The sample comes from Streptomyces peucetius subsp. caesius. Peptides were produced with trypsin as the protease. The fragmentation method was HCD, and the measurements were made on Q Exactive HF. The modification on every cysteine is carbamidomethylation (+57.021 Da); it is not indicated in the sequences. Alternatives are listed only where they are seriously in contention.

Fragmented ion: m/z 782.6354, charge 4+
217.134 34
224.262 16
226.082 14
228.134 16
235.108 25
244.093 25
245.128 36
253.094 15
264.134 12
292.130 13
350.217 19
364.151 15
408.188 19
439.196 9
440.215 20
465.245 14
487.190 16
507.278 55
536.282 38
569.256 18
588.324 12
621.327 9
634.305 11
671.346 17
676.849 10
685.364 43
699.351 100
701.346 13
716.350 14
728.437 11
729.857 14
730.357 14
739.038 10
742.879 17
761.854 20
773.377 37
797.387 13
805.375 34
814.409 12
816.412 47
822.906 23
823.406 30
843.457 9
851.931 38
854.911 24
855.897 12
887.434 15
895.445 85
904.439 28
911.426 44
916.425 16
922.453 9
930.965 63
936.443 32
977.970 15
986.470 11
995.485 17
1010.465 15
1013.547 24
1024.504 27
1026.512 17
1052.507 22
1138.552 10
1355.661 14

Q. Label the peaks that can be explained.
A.
226.082,int NE-H2O
228.134,int LN
235.108,int AY
244.093,int NE
253.094,int HD
350.217,b3
440.215,int PDLN
465.245,b4
507.278,y8(2+)
536.282,b5
569.256,int PDLNE
588.324,y4
621.327,y10(2+)
634.305,b11(2+)
676.849,y11-NH3(2+)
685.364,y11(2+)
699.351,b6
742.879,y12(2+)
797.387,y6-NH3
814.409,y6
816.412,y13(2+)
851.931,y14(2+)
895.445,y15(2+)
911.426,b8
922.453,y16-NH3(2+)
930.965,y16(2+)
986.470,y17-H2O(2+)
995.485,y17(2+)
1013.547,y8
1024.504,b9
1052.507,y18(2+)
1138.552,b10

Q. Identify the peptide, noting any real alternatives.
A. {"VLHDAYPDLNEASAFDQIDKAPEERQR": 0.99}

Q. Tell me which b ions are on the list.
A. b3, b4, b5, b6, b8, b9, b10 and b11.